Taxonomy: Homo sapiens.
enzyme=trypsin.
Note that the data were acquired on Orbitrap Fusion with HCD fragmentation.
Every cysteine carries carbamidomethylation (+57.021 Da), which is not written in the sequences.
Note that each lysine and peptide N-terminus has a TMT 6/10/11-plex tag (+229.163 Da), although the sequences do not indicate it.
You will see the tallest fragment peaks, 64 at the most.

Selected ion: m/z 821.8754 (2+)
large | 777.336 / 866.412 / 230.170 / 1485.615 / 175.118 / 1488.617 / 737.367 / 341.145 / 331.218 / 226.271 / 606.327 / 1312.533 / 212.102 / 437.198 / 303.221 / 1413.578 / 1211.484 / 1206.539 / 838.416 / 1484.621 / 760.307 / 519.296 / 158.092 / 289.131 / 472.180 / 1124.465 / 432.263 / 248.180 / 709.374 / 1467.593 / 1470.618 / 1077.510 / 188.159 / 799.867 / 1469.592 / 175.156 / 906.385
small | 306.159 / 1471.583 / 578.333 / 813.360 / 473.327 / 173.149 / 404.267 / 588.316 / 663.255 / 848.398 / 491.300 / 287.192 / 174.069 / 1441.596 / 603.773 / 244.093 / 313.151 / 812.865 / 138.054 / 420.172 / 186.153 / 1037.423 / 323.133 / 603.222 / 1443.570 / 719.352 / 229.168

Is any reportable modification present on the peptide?
No, there is none to report.

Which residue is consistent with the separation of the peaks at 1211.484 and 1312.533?
For a gap of 101.049, the match is threonine (T), with residue mass 101.048.

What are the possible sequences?
TTSSMEPNEMMR
Certainty: 0.99
Also possible: none

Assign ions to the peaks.
158.09 is y1-17 | 175.12 is y1 | 212.10 is int PN | 230.17 is tag ion | 244.09 is int NE | 289.13 is y2-17 | 303.22 is a1 | 306.16 is y2 | 323.13 is int EPN-18 | 331.22 is b1 | 341.15 is int EPN | 404.27 is a2 | 420.17 is y3-17 | 432.26 is b2 | 437.20 is y3 | 491.30 is a3 | 519.30 is b3 | 578.33 is a4 | 588.32 is b4-18 | 603.22 is int PNEMM | 606.33 is b4 | 663.26 is y5-17 | 709.37 is a5 | 719.35 is b5-18 | 737.37 is b5 | 760.31 is y6-17 | 777.34 is y6 | 812.87 is precursor-18^2 | 813.36 is precursor-17^2 | 838.42 is a6 | 848.40 is b6-18 | 866.41 is b6 | 906.39 is y7 | 1037.42 is y8 | 1077.51 is b8 | 1206.54 is b9 | 1211.48 is y10 | 1312.53 is y11

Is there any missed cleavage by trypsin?
Count: 0.

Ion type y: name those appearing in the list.
y1, y2, y3, y6, y7, y8, y10 and y11.

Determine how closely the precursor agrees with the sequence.
Calculated m/z: 821.8755; error: -0.1 ppm.

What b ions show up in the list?
b1, b2, b3, b4, b5, b6, b8 and b9.